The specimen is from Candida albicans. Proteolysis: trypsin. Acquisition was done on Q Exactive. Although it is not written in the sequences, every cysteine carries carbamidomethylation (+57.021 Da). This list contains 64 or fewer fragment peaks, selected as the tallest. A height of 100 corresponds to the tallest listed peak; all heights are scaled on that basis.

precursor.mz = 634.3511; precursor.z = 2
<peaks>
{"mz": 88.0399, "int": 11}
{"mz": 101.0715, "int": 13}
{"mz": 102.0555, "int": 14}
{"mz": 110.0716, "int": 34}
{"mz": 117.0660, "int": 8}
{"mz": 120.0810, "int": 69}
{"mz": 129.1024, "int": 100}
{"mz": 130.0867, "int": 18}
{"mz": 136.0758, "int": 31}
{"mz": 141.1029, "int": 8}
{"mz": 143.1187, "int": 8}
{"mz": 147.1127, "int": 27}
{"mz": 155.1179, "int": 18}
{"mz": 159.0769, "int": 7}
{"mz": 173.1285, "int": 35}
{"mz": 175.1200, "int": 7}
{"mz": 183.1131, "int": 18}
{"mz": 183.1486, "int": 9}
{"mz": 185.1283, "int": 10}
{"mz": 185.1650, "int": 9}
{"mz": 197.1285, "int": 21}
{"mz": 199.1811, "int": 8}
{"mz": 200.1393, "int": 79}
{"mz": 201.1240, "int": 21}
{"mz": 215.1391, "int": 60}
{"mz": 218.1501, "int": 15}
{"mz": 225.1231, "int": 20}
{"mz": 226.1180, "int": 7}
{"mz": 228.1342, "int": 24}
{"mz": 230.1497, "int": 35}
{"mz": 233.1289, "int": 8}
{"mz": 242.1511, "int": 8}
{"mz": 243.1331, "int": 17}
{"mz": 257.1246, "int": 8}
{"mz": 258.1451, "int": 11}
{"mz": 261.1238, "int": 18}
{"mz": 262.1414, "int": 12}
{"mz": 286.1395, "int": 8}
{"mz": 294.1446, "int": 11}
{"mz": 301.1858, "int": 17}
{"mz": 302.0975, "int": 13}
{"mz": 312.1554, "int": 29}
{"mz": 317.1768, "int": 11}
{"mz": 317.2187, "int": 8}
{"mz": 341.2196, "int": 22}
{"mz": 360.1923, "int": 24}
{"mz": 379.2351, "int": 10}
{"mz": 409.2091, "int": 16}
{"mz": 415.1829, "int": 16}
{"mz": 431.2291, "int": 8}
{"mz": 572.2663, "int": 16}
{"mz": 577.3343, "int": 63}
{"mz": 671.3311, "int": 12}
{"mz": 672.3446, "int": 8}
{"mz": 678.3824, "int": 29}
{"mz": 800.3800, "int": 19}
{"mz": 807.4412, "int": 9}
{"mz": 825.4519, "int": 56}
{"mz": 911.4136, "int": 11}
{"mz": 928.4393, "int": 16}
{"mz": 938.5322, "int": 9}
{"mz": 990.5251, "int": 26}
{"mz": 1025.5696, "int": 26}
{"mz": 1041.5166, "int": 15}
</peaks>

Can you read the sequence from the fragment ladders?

The neutral mass of the precursor (m/z 634.3511, 2+) is 1266.688 Da.

Beginning at water plus a proton (19.018), read the y ions from the C-terminus:
y1 147.1127: +128.0949 = K
y2 218.1501: +71.0374 = A
y3 317.2187: +99.0686 = V
y5 577.3343: +260.1156 = a gap consistent with L/I + M(+15.99), or P + Y
y6 678.3824: +101.0481 = T
y7 825.4519: +147.0695 = F
y8 938.5322: +113.0803 = L/I
y9 1025.5696: +87.0374 = S
Last y ion to MH+: 242.13 = a gap consistent with E + L/I, or K + N

Combined: [242.13]SLFT[260.1156]VAK. These steps give only the mass of each gap. I and L are not distinguished.

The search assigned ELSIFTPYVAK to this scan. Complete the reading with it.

EL weighs 242.127, for the gap of 242.13.
PY weighs 260.116, for the gap of 260.1156.
Peptide mass: 1266.686 Da (calculated).

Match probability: 99%
Fragment annotation:
102.06 a1
120.08 imm. F
129.10 y1-H2O
130.09 y1-NH3
136.08 imm. Y
147.11 y1
200.14 y2-H2O
201.12 y2-NH3
215.14 a2
218.15 y2
225.12 b2-H2O
243.13 b2
312.16 b3-H2O
317.22 y3
360.19 PYV internal
431.23 PYVA internal
577.33 y5
678.38 y6
807.44 y7-H2O
825.45 y7
938.53 y8
1025.57 y9
Further peaks fit a co-eluting peptide: NLLQEVYFDK [z=2] - b2 228.13, y2 262.14, b3 341.22, y3 409.21, y6 800.38, y7 928.44